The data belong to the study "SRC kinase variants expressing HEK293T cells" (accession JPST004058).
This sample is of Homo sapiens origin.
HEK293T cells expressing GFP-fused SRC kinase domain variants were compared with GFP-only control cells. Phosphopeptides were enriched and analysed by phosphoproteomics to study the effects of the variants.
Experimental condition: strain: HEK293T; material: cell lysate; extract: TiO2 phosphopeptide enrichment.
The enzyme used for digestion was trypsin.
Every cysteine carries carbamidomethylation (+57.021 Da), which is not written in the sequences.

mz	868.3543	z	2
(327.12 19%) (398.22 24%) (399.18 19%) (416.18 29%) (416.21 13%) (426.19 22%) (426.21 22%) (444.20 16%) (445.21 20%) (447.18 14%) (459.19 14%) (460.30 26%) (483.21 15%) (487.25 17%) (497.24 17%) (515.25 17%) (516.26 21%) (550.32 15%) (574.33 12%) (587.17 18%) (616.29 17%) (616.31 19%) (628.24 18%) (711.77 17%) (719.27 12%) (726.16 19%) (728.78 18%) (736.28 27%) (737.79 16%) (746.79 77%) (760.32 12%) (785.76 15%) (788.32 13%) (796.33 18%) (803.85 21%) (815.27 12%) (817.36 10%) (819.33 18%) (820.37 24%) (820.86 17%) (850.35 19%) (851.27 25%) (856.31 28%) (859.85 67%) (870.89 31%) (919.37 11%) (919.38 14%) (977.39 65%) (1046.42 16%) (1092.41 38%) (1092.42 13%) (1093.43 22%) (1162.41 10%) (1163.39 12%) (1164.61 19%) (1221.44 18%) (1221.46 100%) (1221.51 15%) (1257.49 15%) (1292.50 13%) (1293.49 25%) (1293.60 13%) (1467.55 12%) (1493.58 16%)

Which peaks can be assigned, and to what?
m/z 1221.46: y9
m/z 746.79: y12++
m/z 859.85: prec-NH3++
m/z 977.39: y7
m/z 1092.41: y8
m/z 460.30: y4
m/z 426.19: b5-H2O
m/z 796.33: y13++
m/z 515.25: b6
m/z 487.25: a6
m/z 497.24: b6-H2O
m/z 444.20: b5
m/z 737.79: y12-H2O++
m/z 416.21: a5
m/z 1292.50: y10
m/z 574.33: y5
m/z 817.36: y6

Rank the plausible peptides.
GSVAEAEDCY[Phospho]NTALR (prob. 99%)